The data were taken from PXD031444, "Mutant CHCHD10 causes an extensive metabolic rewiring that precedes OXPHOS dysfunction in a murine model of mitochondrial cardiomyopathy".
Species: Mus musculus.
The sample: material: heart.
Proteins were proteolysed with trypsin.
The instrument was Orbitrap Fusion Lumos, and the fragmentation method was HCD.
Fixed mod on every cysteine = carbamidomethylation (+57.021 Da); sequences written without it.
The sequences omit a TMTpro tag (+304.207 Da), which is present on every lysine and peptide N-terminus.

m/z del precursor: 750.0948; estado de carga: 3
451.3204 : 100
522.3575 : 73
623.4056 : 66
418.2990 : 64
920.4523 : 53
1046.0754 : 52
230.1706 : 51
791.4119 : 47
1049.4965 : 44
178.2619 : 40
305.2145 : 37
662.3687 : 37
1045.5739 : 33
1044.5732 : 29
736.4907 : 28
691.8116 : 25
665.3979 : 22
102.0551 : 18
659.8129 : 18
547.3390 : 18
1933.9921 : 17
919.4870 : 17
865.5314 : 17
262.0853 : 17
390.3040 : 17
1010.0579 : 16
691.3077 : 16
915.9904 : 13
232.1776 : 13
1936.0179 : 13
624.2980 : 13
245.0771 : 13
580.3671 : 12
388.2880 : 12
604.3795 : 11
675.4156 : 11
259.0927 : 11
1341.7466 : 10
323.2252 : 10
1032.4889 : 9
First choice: LWAEDSTEKEK
Conf.: 99%
Chemical formula: C82[13C]21H165N17[15N]6O31; Calculated monoisotopic mass: 2247.2568 Da; Explained intensity: 29%; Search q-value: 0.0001; Protein: Protein phosphatase 1 regulatory subunit 12A (Ppp1r12a, Q9DBR7); Species: Mus musculus; Neutral mass: 2247.263 Da; Stretches of unproven order: E4-D5, S6-K9
Marked peaks: 451.32 -> y(1); 418.30 -> b(1); 305.21 -> tag ion; 665.40 -> y(6) 2+; 102.06 -> imm E; 919.49 -> b(5); 390.30 -> a(1); 915.99 -> y(10) 2+; 580.37 -> y(2); 604.38 -> b(2); 675.42 -> b(3)
Probable second peptide in the scan: LEDEEEM[Oxidation]NAELTAK (3+, m/z 749.38): 522.36 -> y(2); 547.34 -> b(2); 623.41 -> y(3); 662.37 -> b(3); 736.49 -> y(4); 791.41 -> b(4); 865.53 -> y(5); 920.45 -> b(5); 1049.50 -> b(6)